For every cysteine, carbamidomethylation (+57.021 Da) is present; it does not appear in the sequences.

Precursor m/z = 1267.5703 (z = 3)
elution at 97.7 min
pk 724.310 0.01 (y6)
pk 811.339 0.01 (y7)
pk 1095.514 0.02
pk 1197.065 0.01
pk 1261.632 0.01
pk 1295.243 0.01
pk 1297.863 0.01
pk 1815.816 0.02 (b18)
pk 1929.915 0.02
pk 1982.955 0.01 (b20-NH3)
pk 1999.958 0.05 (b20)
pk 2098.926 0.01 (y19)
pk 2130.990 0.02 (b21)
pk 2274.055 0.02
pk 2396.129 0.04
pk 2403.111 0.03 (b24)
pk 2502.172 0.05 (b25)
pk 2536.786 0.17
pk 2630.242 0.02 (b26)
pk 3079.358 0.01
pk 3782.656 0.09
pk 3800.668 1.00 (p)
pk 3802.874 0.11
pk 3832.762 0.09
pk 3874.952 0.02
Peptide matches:
* ADGHM(ox)GNEFSTGLAVQALLAMGSQVQECASSMEAMR, probability 0.90
PTMs: oxidation on M5
Chemical formula: C154H250N46O56S5
Calculated mass: 3799.6732 Da
Bond coverage: 9 of 35
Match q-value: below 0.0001
Neutral mass: 3799.689 Da
Stretches of unproven order: A1-A17, L19-A20, G22-Q24, E27-A29, S31-R36

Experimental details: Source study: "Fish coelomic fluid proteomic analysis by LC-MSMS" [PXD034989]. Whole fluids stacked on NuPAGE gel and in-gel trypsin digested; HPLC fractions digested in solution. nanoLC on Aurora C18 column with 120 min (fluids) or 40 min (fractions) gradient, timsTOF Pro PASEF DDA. Digestion enzyme: trypsin. These spectra were measured on timsTOF Pro.